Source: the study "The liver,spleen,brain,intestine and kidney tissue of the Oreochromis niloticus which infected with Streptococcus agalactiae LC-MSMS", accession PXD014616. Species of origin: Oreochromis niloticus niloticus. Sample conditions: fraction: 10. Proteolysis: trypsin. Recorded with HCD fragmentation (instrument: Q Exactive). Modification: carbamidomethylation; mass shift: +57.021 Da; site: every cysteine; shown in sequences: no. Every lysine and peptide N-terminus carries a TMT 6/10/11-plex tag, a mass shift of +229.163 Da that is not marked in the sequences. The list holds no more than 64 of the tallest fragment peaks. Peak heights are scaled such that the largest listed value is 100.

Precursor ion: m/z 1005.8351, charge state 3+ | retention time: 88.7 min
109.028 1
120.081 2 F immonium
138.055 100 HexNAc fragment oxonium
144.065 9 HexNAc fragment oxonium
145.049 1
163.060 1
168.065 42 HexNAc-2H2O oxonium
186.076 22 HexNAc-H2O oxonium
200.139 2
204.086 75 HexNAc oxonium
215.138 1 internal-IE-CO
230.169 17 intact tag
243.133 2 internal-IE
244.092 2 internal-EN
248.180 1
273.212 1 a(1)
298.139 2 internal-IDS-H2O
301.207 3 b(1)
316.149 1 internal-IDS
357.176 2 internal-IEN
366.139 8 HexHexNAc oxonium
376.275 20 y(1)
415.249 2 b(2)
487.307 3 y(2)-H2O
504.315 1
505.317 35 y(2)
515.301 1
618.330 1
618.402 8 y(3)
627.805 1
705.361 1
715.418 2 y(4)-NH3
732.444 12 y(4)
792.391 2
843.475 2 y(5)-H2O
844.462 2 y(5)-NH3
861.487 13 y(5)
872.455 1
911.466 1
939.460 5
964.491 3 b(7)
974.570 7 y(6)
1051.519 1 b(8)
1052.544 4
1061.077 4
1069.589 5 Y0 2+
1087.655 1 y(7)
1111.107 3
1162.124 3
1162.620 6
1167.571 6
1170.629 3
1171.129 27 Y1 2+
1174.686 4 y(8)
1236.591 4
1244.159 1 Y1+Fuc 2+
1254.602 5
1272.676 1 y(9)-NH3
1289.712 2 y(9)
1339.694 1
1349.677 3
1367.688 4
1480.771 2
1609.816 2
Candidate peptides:
- AN[Glycan:HexNAc2Hex2Fuc1]SSFIDSLIENIEK selected as M+1	very likely, 90%
Mods: an N-glycan of composition HexNAc2Hex2Fuc1 on N2 | Formula: C123[13C]8H214N22[15N]2O55 | Protein match: Prosaposin (PSAP, I3JUC5) | Order taken from the database: S3-I6